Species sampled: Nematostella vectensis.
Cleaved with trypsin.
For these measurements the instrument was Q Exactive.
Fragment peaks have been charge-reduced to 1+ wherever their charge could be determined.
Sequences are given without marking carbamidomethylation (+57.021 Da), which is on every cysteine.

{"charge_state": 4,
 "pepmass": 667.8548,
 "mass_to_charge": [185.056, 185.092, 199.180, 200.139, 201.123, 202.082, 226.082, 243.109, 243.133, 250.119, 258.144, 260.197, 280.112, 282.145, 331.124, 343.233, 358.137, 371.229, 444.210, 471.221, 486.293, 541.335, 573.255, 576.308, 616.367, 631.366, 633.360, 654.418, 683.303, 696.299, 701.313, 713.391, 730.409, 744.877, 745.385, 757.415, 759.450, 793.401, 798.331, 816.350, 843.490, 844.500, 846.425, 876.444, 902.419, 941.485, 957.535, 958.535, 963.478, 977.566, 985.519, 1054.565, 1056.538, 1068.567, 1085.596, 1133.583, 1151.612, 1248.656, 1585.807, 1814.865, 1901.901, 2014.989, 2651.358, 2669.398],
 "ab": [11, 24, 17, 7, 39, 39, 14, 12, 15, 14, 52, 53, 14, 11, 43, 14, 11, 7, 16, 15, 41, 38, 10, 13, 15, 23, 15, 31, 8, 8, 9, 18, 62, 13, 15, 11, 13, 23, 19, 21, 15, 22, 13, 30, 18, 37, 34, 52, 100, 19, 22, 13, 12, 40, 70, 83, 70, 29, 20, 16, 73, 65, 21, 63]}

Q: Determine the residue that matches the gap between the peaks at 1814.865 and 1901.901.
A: A difference of 87.036 is observed; it matches serine (S), residue mass 87.032.

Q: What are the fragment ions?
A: y2 +IK 260.197 | y5 +LEE 631.366 | y8 +AFK 977.566 | y12²⁺ 744.877 | y13 +P 1585.807 | y13²⁺ 793.401 | y15 +DN 1814.865 | y16 +S 1901.901 | y17 +I 2014.989 | b2 +KA 200.139 | b5 +DLL 541.335 | b6 +I 654.418 | b15²⁺ 846.425 | y3-H2O 371.229 | y12²⁺ iso1 745.385

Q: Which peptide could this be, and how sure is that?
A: KADLLIISDNPHQMDAFKLEEIK (0.99)

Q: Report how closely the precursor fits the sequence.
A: Calculated m/z 667.8558 implies an error of -1.5 ppm.

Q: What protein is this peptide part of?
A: Amidohydrolase 3 domain-containing protein (NEMVEDRAFT_v1g202708, A7RVE1), residues 520 to 542; the same sequence is also encoded elsewhere (other genes: 2).

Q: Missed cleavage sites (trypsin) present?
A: 2 missed: after K1 and K18.

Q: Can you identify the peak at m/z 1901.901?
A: The ion observed at m/z 1901.901 is y16. It represents the last 16 residues (SDNPHQMDAFKLEEIK), charge 1+.